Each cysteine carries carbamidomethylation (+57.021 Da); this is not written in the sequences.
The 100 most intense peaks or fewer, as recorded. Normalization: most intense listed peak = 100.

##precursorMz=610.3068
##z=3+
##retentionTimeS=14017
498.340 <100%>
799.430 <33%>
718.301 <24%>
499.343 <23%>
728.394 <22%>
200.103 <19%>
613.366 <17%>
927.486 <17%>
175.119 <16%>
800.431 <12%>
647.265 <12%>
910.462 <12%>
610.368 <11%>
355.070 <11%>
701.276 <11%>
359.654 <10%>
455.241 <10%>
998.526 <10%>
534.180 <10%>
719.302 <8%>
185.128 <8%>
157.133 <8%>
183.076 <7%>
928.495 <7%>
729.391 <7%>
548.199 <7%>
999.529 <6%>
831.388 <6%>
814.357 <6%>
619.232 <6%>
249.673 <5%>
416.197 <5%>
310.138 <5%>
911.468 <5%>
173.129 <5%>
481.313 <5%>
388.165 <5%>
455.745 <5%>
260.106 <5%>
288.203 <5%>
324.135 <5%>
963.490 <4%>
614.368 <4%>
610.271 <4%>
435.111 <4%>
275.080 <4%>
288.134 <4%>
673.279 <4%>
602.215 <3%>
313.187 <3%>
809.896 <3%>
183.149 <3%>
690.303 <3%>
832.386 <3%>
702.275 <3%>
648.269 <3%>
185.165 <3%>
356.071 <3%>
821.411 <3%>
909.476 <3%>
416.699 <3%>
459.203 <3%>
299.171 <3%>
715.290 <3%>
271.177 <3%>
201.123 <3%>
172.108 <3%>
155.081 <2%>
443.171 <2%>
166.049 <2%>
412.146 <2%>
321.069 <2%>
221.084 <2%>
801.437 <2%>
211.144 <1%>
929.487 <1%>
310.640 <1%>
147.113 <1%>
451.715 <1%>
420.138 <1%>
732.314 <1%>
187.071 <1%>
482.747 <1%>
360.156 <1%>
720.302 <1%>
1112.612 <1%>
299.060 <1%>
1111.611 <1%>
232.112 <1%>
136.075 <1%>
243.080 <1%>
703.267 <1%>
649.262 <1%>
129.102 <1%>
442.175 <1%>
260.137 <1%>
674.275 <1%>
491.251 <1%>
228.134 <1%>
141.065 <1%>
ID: VCCNLALAQADDPILR
Chance of being right: 99%
Molecular formula: C76H129N23O25S2
Explained intensity: 77%
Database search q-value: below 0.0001
Neutral mass: 1827.899 Da
Residues whose order the peaks leave open: V1-C2, P13-I14
Identified fragments:
- internal-LA-CO, 157.13
- internal-AQ-CO, 172.11
- y(1)+, 175.12
- internal-PI-CO, 183.15
- internal-LA, 185.13
- internal-AD, 187.07
- internal-AQ, 200.10
- internal-PI, 211.14
- internal-NL, 228.13
- a(2)+, 232.11
- y(4)++, 249.67
- b(2)+, 260.11
- y(2)-NH3+, 271.18
- internal-CN, 275.08
- y(2)+, 288.20
- internal-NLA, 299.17
- internal-LAQ, 313.19
- internal-CC, 321.07
- internal-CNL, 388.17
- b(3)+, 420.14
- internal-CCN, 435.11
- y(8)-H2O++, 455.24
- y(8)-H2O++ M+1, 455.75
- internal-CNLA, 459.20
- y(4)-NH3+, 481.31
- y(9)-NH3++, 491.25
- y(4)+, 498.34
- y(4)+ M+1, 499.34
- b(4)+, 534.18
- internal-CCNL, 548.20
- y(5)+, 613.37
- y(5)+ M+1, 614.37
- b(5)+, 647.27
- b(5)+ M+1, 648.27
- a(6)+, 690.30
- b(6)-NH3+, 701.28
- b(6)-NH3+ M+1, 702.28
- b(6)+, 718.30
- b(6)+ M+1, 719.30
- b(6)+ M+2, 720.30
- y(6)+, 728.39
- y(7)+, 799.43
- y(7)+ M+1, 800.43
- y(7)+ M+2, 801.44
- b(7)-NH3+, 814.36
- b(7)+, 831.39
- b(7)+ M+1, 832.39
- y(8)-H2O+, 909.48
- y(8)-NH3+, 910.46
- y(8)-NH3+ M+1, 911.47
- y(8)+, 927.49
- y(8)+ M+1, 928.50
- y(9)+, 998.53
- y(9)+ M+1, 999.53
- y(10)+, 1111.61
- y(10)+ M+1, 1112.61

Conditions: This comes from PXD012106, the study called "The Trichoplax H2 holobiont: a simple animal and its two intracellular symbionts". Source species: Trichoplax sp. H2. Conditions of this sample: material: whole animals. The digesting enzyme was trypsin. Fragmentation: HCD; instrument: Q Exactive.